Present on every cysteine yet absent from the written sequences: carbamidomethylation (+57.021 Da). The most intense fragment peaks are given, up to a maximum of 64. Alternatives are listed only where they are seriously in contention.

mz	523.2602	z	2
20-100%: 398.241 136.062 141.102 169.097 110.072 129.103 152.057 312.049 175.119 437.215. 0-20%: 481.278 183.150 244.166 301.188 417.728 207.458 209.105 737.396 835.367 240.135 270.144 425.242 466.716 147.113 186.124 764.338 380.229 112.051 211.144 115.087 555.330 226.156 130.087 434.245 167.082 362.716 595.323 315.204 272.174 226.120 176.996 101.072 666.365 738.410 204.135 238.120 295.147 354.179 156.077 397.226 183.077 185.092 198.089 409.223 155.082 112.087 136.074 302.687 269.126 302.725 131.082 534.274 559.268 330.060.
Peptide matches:
1. LPAANT[Phospho]PPGK, highly likely, 90%
Modified residues: phosphorylation on T6; Elemental formula: C43H73N12O16P; Intensity explained: 39%; Residues whose order the peaks leave open: A4-T6
Explained peaks:
- 147.113: y1 +K
- 204.135: y2 +G
- 301.188: y3 +P
- 398.241: y4 +P
- 764.338: y7 +ANT[Phospho]
- 835.367: y8 +A
- 466.716: y9^2+ +P
- 211.144: b2 +LP
- 129.103: y1-H2O
- 130.087: y1-NH3
- 186.124: y2-H2O
- 380.229: y4-H2O
- 481.278: y5-H3PO4
- 595.323: y6-H3PO4
- 666.365: y7-H3PO4
- 737.396: y8-H3PO4
- 417.728: y9-H3PO4^2+
- 183.150: a2
- 240.135: internal-PAA
- 354.179: internal-PAAN

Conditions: The sample analysed here came from Neurospora crassa. The sample: strain: FGSC 2489; genotype: wild type; medium: Vogel's salts, pre-grown on 2% sucrose; treatment: glucomannodextrins; dose: 2 mM; time: 2 minute; extract: IMAC phosphopeptide enrichment. The enzyme used for digestion was trypsin. Instrument used: Q Exactive.